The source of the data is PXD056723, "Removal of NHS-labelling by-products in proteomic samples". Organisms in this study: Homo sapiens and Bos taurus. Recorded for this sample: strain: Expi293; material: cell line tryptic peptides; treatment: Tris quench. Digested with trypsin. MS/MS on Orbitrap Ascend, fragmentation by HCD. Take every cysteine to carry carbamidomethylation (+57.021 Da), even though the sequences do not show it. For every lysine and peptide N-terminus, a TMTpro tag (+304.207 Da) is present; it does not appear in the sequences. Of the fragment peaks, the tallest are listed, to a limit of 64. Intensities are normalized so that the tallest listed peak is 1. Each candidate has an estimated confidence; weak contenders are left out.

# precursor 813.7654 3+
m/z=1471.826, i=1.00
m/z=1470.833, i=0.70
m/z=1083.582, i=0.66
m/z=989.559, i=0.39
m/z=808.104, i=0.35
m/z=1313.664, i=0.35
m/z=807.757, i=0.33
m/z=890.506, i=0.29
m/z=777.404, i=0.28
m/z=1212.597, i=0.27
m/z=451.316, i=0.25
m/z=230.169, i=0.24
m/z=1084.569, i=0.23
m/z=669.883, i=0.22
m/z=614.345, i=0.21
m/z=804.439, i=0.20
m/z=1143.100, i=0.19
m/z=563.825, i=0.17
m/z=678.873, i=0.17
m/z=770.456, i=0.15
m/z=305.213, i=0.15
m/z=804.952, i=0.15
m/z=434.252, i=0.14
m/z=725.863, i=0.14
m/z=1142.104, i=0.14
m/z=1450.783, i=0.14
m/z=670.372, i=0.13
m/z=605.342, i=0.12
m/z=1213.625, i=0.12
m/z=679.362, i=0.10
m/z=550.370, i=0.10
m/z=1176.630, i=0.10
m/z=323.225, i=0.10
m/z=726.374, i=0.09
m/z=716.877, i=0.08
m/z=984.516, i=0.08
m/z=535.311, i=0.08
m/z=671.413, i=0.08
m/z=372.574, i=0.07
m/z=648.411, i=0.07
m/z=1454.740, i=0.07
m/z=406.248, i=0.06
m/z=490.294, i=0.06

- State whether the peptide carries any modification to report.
  No, there is none to report.

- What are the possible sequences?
  ETIELVHTEPTDVAQLPSR
Confidence in the match: high, 99%

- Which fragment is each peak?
    1083.58 y10
  808.10 parent-NH3³⁺
  1313.66 y12
  807.76 parent-H2O³⁺
  890.51 b5
  614.35 b8²⁺
  563.83 b7²⁺
  678.87 b9²⁺
  770.46 y7
  305.21 cleaved tag
  434.25 b1
  725.86 y13²⁺
  605.34 b8-H2O²⁺
  984.52 b15²⁺
  535.31 b2

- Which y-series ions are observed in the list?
  y7, y10, y12 and y13.

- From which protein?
  Twinfilin-2 (TWF2, Q6IBS0, Homo sapiens), residues 210 to 228 (other genes whose proteins hold it: 2).

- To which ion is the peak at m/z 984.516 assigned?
  For m/z 984.516, the assignment is b15²⁺: the first 15 residues (ETIELVHTEPTDVAQ), charge 2+.

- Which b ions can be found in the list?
  b1, b2, b5, b7, b8, b9 and b15.